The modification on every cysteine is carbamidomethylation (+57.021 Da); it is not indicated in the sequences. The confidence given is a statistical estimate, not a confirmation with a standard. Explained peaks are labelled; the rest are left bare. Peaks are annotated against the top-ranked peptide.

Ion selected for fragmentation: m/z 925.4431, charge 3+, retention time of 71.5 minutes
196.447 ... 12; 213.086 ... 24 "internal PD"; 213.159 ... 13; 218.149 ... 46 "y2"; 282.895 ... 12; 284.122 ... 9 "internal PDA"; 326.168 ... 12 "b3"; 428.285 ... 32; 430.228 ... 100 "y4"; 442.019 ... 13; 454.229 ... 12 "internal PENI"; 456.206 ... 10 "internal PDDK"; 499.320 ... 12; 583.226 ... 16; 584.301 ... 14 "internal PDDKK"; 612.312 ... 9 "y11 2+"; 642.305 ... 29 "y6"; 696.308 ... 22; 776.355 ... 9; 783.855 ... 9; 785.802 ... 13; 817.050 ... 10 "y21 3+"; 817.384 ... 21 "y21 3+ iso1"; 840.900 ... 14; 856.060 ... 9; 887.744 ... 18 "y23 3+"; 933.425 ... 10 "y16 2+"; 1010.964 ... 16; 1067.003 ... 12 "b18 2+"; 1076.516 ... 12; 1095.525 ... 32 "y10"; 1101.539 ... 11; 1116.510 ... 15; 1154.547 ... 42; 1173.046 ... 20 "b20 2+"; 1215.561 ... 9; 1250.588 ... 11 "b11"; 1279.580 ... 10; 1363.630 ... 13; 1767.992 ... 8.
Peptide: IPDPDDKKPEDWDKPENIPDPDAK - probable, 90%
Modified residues: none
Precursor mass error: -0.3 ppm
Intensity explained: 55%
Backbone bonds with an ion: 9 of 23
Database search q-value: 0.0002
Protein: Calreticulin (CALR, A0A671VE88)
Organism: Sparus aurata
Observed mass: 2773.307 Da
Order not fixed by the main ion series: P2-D3, P4-K8, P9-D11, W12-D13, P15-I18, P19-D20, P21-D22, A23-K24

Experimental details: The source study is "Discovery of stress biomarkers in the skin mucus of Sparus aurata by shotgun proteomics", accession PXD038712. Source species: Sparus aurata. The sample: material: skin mucus; treatment: hypoxia. Digestion of the proteins employed trypsin. The instrument used was Q Exactive.